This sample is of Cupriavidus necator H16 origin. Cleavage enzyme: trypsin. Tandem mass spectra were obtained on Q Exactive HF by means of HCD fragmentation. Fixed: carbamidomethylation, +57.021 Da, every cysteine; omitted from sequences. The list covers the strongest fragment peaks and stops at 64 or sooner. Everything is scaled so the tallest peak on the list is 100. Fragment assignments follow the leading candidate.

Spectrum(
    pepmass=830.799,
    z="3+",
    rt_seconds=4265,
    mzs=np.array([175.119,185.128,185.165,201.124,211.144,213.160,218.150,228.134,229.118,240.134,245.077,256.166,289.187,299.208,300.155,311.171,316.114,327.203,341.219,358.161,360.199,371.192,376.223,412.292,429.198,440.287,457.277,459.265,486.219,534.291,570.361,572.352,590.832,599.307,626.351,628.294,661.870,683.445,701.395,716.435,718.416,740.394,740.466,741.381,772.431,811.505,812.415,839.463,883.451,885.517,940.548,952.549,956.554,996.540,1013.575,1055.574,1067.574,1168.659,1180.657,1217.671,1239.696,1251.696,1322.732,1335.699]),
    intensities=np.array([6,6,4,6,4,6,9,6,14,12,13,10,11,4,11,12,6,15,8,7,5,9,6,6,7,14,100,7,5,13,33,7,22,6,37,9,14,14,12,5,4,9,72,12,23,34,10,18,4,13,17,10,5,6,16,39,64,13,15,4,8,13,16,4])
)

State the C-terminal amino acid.
The residue is lysine (K).

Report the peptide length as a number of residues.
26 residues.

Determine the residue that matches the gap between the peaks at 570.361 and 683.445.
Gap 113.084: leucine or isoleucine (L/I), residue mass 113.084.

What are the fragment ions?
457.277,y5
740.466,y8
1067.574,b11
1055.574,y11
811.505,y9
570.361,y6
839.463,b9
940.548,y10
1322.732,b14
327.203,b4
1180.657,b12
229.118,int(LD)
440.287,b5
683.445,y7
1251.696,b13
245.077,int(DE)
1168.659,y12
240.134,int(PAA)
311.171,int(PAAA)
300.155,int(DLA)
289.187,y3
256.166,b3
952.549,b10
218.150,y2
371.192,int(DLAA)
740.394,b8
1239.696,y13
341.219,int(QVL)
358.161,int(LDE)
429.198,int(ALDE)
213.160,int(VL)
316.114,int(DEA)
201.124,y2-NH3
185.128,int(AI)
412.292,a5
228.134,int(QV)
299.208,a4
211.144,int(LP)
185.165,int(VL-CO)

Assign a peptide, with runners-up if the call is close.
VGVAIGDQVLDLAALDEAGLLPAAAK [confident, 99%]

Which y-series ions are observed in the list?
y2, y3, y5, y6, y7, y8, y9, y10, y11, y12 and y13.

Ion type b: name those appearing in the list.
b3, b4, b5, b8, b9, b10, b11, b12, b13 and b14.